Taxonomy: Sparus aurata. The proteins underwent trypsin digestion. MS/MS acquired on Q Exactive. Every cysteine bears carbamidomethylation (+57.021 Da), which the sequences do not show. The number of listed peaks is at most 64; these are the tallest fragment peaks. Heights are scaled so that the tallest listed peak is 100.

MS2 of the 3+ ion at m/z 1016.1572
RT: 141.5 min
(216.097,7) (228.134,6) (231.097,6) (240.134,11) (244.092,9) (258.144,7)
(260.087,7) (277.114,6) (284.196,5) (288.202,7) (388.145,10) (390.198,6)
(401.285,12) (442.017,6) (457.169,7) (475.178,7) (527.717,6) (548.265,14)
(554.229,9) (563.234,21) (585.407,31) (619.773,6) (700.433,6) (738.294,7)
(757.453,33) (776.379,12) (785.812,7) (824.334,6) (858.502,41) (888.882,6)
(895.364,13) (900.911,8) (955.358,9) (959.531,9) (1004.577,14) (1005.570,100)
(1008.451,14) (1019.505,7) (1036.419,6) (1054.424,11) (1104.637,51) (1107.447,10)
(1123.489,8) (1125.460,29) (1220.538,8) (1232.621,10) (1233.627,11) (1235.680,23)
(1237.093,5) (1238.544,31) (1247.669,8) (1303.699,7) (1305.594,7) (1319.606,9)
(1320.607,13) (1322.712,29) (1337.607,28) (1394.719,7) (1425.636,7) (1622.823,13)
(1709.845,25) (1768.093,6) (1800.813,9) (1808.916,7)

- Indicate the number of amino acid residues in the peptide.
  29 residues long.

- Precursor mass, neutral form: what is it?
  3045.450 Da. Working: subtract the proton mass 1.00728 from the m/z, then multiply by 3.

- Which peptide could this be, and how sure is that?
  ETPGHTDGCVALVSGDQSMVFTGDALLIR, probability 99%

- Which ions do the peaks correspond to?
  int QS at 216.097; b2 at 231.097; int DQ at 244.092; int SGD at 260.087; int VAL at 284.196; y2 at 288.202; int SGDQ at 388.145; y3 at 401.285; b10++ at 527.717; b11-H2O++ at 554.229; b11++ at 563.234; y5 at 585.407; b12++ at 619.773; y6 at 700.433; y7 at 757.453; y8 at 858.502; b9 at 955.358; y9 at 1005.570; b10-H2O at 1036.419; b10 at 1054.424; y10 at 1104.637; b11-H2O at 1107.447; b11 at 1125.460; b12-H2O at 1220.538; y11 at 1235.680; b12 at 1238.544; b13-H2O at 1319.606; b13-H2O 13C at 1320.607; y12 at 1322.712; b13 at 1337.607; y15 at 1622.823; y16 at 1709.845; y17 at 1808.916

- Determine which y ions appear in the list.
  y2, y3, y5, y6, y7, y8, y9, y10, y11, y12, y15, y16 and y17.